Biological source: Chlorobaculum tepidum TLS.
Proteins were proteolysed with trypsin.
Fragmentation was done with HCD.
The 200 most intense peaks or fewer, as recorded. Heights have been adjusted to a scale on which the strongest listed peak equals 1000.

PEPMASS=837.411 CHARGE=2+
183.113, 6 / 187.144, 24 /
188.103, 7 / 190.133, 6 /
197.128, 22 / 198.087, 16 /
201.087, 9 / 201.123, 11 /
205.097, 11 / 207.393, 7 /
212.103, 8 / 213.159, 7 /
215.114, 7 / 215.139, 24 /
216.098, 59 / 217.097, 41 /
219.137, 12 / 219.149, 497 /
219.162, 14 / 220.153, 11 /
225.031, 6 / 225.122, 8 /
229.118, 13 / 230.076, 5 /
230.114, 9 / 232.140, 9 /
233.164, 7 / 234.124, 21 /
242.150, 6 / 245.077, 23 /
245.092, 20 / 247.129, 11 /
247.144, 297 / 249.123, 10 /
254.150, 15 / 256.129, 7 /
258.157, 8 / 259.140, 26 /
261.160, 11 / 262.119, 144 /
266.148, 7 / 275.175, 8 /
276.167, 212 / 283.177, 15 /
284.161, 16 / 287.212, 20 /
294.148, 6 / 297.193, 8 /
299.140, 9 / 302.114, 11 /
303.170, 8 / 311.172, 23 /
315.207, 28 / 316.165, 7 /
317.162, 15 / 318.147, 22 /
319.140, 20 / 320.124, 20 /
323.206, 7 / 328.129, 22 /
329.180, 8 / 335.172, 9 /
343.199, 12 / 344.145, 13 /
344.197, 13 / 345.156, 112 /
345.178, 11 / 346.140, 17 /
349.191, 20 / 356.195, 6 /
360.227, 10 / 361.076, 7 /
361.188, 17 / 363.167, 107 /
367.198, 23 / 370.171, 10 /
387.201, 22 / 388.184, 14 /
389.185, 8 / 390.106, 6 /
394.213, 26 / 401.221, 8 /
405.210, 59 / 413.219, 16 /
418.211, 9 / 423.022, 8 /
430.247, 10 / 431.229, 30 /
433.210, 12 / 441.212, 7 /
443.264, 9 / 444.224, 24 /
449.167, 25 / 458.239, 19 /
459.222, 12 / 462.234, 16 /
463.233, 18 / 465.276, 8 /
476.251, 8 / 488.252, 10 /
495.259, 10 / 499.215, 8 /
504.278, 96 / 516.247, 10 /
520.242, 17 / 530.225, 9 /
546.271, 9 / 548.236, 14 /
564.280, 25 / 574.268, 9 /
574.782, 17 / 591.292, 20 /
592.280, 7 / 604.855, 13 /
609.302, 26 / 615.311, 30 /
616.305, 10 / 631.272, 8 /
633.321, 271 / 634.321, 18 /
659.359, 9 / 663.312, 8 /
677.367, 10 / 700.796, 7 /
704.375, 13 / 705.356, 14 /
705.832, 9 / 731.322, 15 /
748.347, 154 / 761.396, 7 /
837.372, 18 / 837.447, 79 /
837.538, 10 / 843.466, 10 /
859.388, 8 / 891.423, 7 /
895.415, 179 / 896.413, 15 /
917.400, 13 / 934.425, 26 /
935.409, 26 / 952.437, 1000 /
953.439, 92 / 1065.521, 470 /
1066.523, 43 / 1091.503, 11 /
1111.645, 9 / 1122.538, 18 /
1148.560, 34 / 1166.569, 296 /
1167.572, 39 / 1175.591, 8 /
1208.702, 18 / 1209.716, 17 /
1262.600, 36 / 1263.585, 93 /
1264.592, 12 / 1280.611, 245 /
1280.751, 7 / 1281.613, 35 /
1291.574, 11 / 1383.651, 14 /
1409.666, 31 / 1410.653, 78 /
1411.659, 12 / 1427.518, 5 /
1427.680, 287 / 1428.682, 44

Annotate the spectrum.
{"276.17": "y2", "405.21": "y3", "504.28": "y4", "633.32": "y5", "748.35": "y6", "895.42": "y7", "952.44": "y8", "1065.52": "y9", "1166.57": "y10", "1280.61": "y11", "1427.68": "y12", "247.14": "b2", "394.21": "b3", "609.30": "b5", "258.16": "y2-H2O", "259.14": "y2-NH3", "387.20": "y3-H2O", "388.18": "y3-NH3", "615.31": "y5-H2O", "731.32": "y6-NH3", "934.43": "y8-H2O", "935.41": "y8-NH3", "1148.56": "y10-H2O", "574.78": "y10-H2O++", "1262.60": "y11-H2O", "1263.59": "y11-NH3", "1409.67": "y12-H2O", "1410.65": "y12-NH3", "705.83": "y12-NH3++", "591.29": "b5-H2O", "592.28": "b5-NH3", "704.38": "b6-H2O", "705.36": "b6-NH3", "761.40": "b7-H2O", "219.15": "a2", "187.14": "int(TL-CO)", "188.10": "int(NT-CO)", "197.13": "int(TL-H2O)", "198.09": "int(NT-H2O)", "201.12": "int(EV-CO)", "205.10": "int(GF)", "215.14": "int(TL)", "216.10": "int(NT)", "229.12": "int(EV)", "234.12": "int(FN-CO)", "245.08": "int(DE)", "262.12": "int(FN)", "311.17": "int(NTL-H2O)", "320.12": "int(GFD)", "329.18": "int(NTL)", "344.15": "int(DEV)", "345.16": "int(FNT-H2O)", "361.19": "int(VFN)", "363.17": "int(FNT)", "433.21": "int(LGFD)", "449.17": "int(GFDE)", "462.23": "int(VFNT)", "476.25": "int(FNTL)", "220.15": "a2 M+1", "389.19": "y3-NH3 M+1", "634.32": "y5 M+1", "896.41": "y7 M+1", "953.44": "y8 M+1", "1066.52": "y9 M+1", "1167.57": "y10 M+1", "1264.59": "y11-NH3 M+1", "1281.61": "y11 M+1", "1411.66": "y12-NH3 M+1", "1428.68": "y12 M+1"}

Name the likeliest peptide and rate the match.
FVFNTLGFDEVETR
Estimated confidence: almost certain, 99%

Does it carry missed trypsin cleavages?
Zero.

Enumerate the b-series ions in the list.
b2, b3 and b5.

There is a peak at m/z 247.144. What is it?
m/z 247.144 is assigned as b2, that is, the first 2 residues (FV), charge 1+.